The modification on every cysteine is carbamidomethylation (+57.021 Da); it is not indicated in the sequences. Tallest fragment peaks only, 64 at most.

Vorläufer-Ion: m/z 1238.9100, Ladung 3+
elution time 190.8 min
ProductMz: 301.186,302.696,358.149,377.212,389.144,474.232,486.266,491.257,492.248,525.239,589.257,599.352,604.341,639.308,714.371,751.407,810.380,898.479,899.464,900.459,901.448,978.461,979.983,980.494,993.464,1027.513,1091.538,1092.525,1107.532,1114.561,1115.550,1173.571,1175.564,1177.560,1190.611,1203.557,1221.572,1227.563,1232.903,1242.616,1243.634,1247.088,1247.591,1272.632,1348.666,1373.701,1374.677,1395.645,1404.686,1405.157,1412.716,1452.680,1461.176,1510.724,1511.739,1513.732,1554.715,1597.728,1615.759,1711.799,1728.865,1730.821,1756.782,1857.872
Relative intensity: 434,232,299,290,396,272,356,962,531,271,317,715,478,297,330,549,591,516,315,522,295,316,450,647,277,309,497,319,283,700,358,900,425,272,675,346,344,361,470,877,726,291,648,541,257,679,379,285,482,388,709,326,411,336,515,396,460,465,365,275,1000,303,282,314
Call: EGYGLSWN[Deamidated]SNLSGHLLSASDDHTVCLWDINAGPK
Reliability: 0.40
Other possibilities: EGYGLSWNSN[Deamidated]LSGHLLSASDDHTVCLWDINAGPK, 0.30; EGYGLSWNSNLSGHLLSASDDHTVCLWDINAGPK isolated at M+1, 0.25
Protein match: Histone-binding protein RBBP7 (RBBP7, Q16576)
Taxon: Homo sapiens
Neutral mass: 3713.708 Da
Matched peaks (best match): 301.186 -> y3; 486.266 -> y5; 599.352 -> y6; 714.371 -> y7; 900.459 -> y8; 1173.571 -> y10; 1272.632 -> y11; 1373.701 -> y12; 1510.724 -> y13; 993.464 -> y18^2+; 1203.557 -> y22^2+; 1247.088 -> y23^2+; 1554.715 -> y28^2+; 1395.645 -> y26-NH3^2+; 1452.680 -> y27-H2O^2+; 389.144 -> b4-H2O; 589.257 -> b6-H2O; 1711.799 -> b16-H2O; 1232.903 -> prec-H2O^3+; 1247.591 -> y23^2+ 13C; 1511.739 -> y13 13C

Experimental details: Species of origin: Homo sapiens. Conditions of this sample: strain: OVISE; material: cultured cells; genotype: ARID1A mutant with tet-inducible wild-type ARID1A; treatment: doxycycline (ARID1A induction); dose: 1 µg/ml; time: 96 h; medium: RPMI 1640 with 10% fetal calf serum. The peptides come from proteins digested with trypsin. Acquired with HCD fragmentation.